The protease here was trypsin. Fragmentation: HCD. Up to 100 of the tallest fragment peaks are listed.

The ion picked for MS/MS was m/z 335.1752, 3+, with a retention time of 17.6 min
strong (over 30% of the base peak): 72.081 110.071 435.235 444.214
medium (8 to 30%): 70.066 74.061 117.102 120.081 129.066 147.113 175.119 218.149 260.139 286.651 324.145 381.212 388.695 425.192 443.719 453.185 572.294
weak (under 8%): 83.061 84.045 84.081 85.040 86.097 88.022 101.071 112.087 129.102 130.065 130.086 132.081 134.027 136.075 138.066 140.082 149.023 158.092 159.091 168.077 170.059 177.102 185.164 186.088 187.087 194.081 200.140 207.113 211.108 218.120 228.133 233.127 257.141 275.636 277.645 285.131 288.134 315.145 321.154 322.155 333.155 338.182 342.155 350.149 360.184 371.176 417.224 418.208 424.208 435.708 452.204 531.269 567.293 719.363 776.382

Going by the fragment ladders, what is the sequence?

For precursor m/z 335.1752 and charge 3+: neutral mass 1002.504 Da.

y series, read from the C-terminus, starting from water plus a proton (19.018):
y1 175.119: +156.101 = R
y2 338.182: +163.063 = Y
y3 435.235: +97.053 = P
y4 572.294: +137.059 = H
y5 719.363: +147.069 = F
y6 776.382: +57.019 = G
Interval from the last y ion to the full peptide (MH+): 227.13 = maybe A + R, or L/I + N, or Q + V; order not shown

Reading, N- to C-terminus: <gap 227.13>GFHPYR (unresolved stretches are given as masses).

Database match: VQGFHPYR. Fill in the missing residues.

227.13 Da is VQ, whose residues add up to 227.127.
Total: 1002.504 Da calculated, 1002.504 Da from the precursor.

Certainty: very strong
Interpreted peaks:
y1	175.119
y2	338.182
y3	435.235
y3²⁺	218.120
y4	572.294
y4²⁺	286.651
y5	719.363
y5²⁺	360.184
y6	776.382
y6²⁺	388.695
b2	228.133
y1-NH3	158.092
y2-NH3	321.154
y3-H2O	417.224
y3-NH3	418.208
y7-NH3²⁺	444.214
b2-NH3	211.108
a2	200.140
int. QG	186.088
int. QGF	333.155
int. GFH	342.155
immonium P	70.066
immonium V	72.081
immonium Q-NH3	84.045
immonium Q	101.071
immonium H	110.071
immonium R-NH3	112.087
immonium F	120.081
immonium Y	136.075